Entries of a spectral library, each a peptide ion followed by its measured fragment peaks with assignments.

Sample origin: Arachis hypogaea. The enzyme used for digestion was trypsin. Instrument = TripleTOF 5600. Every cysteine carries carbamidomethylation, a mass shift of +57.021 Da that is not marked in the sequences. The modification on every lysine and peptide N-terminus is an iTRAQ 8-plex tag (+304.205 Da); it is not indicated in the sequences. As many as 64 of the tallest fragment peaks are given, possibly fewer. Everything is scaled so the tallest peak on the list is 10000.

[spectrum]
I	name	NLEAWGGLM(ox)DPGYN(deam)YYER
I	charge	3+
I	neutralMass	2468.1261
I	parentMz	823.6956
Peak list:
(1062.454,10000) <y8>, (1646.860,8011), (1644.995,7429), (630.271,4958), (661.378,4757) <b3>, (2467.349,4599), (732.425,4370) <b4>, (1032.550,4119) <b7>, (630.300,4006) <y4>, (175.123,3781) <y1>
(201.185,3622), (219.195,3603), (745.302,3595) <y5>, (420.240,3460), (631.294,3445), (1032.518,3434), (732.402,3417), (1062.423,3406), (918.494,3387) <b5>, (451.303,3348)
(505.329,3228), (141.100,2894), (203.183,2890), (145.109,2668), (259.100,2657), (159.095,2653), (890.486,2513), (882.469,2466), (163.113,2293), (504.349,2293) <a2>
(966.390,2256), (255.086,2087), (745.337,2087), (143.112,1960), (136.076,1900) <Imm-Y>, (434.250,1890), (374.235,1884), (908.381,1875) <y6>, (1038.476,1791), (143.098,1763)
(418.294,1714), (532.339,1713) <b2>, (318.163,1693), (1032.594,1693), (304.171,1610) <y2>, (764.395,1561), (1178.495,1548) <y9 isotope>, (392.244,1525), (419.246,1525) <b1>, (145.096,1516)
(290.146,1516), (433.179,1516) <int GLM(ox)D>, (451.323,1516), (965.416,1516) <y7>, (704.425,1514) <a4>, (253.083,1507), (1340.831,1504), (975.516,1501) <b6>, (1177.472,1501) <y9>, (997.543,1498)
(1055.535,1420), (676.281,1380), (922.485,1370), (1202.603,1366)
Match probability: 98%